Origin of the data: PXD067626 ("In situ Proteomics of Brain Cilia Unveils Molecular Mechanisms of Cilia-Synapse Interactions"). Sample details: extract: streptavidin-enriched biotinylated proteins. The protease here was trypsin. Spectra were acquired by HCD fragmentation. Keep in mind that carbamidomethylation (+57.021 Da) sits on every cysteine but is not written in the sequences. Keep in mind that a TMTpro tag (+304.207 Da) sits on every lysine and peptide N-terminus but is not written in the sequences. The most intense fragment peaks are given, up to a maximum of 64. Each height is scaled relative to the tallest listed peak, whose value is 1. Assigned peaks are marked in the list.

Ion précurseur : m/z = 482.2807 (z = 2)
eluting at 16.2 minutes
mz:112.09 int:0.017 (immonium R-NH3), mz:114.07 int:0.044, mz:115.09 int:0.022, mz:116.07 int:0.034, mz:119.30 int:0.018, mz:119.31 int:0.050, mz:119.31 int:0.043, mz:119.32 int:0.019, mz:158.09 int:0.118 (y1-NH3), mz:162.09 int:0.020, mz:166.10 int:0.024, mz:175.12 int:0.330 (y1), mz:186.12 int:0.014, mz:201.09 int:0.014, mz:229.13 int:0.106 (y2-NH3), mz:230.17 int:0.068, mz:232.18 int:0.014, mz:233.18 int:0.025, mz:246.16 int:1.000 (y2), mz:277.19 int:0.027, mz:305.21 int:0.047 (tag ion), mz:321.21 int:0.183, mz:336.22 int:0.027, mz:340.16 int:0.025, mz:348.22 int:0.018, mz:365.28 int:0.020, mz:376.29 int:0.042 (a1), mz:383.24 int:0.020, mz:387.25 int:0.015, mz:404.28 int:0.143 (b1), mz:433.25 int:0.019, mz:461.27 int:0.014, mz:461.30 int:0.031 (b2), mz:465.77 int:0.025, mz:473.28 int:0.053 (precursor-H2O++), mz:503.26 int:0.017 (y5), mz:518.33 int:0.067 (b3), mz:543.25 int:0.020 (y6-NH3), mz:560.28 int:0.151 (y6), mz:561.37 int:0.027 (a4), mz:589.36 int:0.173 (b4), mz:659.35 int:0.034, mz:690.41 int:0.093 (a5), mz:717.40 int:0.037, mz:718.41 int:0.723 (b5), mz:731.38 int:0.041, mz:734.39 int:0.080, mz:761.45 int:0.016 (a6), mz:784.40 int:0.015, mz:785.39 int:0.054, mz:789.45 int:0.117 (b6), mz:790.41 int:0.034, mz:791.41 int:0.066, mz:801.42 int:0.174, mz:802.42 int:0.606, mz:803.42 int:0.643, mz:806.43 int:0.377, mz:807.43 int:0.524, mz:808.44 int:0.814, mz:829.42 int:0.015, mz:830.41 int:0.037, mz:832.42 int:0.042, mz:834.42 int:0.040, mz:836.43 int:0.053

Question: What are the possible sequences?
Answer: VGGAEAR
Match confidence: 98%

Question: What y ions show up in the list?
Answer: y1, y2, y5 and y6.